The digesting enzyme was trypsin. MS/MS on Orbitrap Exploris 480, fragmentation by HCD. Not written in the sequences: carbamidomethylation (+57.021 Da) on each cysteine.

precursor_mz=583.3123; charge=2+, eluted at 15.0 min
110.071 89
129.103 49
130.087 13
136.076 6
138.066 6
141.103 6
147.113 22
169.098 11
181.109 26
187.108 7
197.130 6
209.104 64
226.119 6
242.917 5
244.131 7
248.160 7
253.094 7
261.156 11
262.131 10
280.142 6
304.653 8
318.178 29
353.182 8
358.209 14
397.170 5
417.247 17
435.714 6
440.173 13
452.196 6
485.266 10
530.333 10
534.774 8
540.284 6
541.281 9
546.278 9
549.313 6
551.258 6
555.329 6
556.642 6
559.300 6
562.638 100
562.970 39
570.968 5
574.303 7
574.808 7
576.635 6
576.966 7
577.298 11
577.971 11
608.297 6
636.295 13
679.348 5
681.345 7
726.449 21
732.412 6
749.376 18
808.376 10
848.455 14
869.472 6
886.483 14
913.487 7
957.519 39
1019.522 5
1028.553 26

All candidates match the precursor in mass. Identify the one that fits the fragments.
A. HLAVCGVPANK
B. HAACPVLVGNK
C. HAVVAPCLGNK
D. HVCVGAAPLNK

B, HAACPVLVGNK. Series b and y, matched ions: 4 for A, 16 for B, 8 for C and 5 for D.

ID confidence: 0.99
Peak annotations: 110.071 -> Imm-H; 129.103 -> y1-H2O; 130.087 -> y1-NH3; 147.113 -> y1; 181.109 -> a2; 197.130 -> internal-PV; 209.104 -> b2; 244.131 -> y2-NH3; 261.156 -> y2; 262.131 -> b3-H2O; 280.142 -> b3; 318.178 -> y3; 417.247 -> y4; 440.173 -> b4; 530.333 -> y5; 574.303 -> p-H2O 2+; 574.808 -> p-NH3 2+; 608.297 -> a6; 636.295 -> b6; 726.449 -> y7; 749.376 -> b7; 848.455 -> b8; 886.483 -> y8; 957.519 -> y9; 1019.522 -> b10; 1028.553 -> y10